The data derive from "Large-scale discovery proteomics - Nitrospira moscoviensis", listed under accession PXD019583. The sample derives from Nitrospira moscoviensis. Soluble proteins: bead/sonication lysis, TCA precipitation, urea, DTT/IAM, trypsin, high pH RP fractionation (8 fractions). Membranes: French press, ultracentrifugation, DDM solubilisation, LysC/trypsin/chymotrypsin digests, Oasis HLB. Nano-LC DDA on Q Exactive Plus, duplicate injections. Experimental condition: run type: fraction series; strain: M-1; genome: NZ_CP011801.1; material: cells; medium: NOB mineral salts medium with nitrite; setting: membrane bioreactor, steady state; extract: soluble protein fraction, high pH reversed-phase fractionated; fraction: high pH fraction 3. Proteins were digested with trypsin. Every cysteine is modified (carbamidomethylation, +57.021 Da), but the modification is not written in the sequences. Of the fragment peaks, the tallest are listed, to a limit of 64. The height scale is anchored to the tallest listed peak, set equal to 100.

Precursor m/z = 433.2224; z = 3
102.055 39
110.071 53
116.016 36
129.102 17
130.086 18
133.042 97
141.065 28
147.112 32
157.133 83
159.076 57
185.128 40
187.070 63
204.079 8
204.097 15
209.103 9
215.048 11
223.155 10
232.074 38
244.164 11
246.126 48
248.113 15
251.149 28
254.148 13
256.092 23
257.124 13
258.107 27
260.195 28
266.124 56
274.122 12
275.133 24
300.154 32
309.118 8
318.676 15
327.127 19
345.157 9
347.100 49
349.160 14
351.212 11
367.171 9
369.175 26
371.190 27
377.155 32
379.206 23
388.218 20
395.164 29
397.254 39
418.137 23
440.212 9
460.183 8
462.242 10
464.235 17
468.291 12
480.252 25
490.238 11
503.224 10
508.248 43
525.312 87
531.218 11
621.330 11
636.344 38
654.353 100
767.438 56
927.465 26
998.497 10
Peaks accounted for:
y1	147.112
y2	260.195
y3	397.254
y4	468.291
y5	525.312
y6	654.353
y7	767.438
y8	927.465
y8^2+	464.235
y9	998.497
b2	185.128
b3	300.154
b4	371.190
b5	531.218
y1-18	129.102
y1-17	130.086
y6-18	636.344
y6-18^2+	318.676
a2	157.133
a5	503.224
int(ADA)	258.107
int(GAH)	266.124
int(ACI)	345.157
int(DAC)	347.100
int(GAHL)	379.206
int(EGAH)	395.164
int(ADAC)	418.137
int(DACI)	460.183
imm E	102.055
imm H	110.071
imm C(cam)	133.042
Best hit: IADACIEGAHLK
ID confidence: 0.99
Molecular formula: C55H92N16O18S
Theoretical neutral mass: 1296.6496 Da
Precursor mass error: -3.3 ppm
Bonds covered: 10 of 11
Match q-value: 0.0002
Source protein: Small ribosomal subunit protein uS2 (rpsB, A0A0K2GB56)
Observed mass: 1296.645 Da
Residues the ladder does not order: I1-A2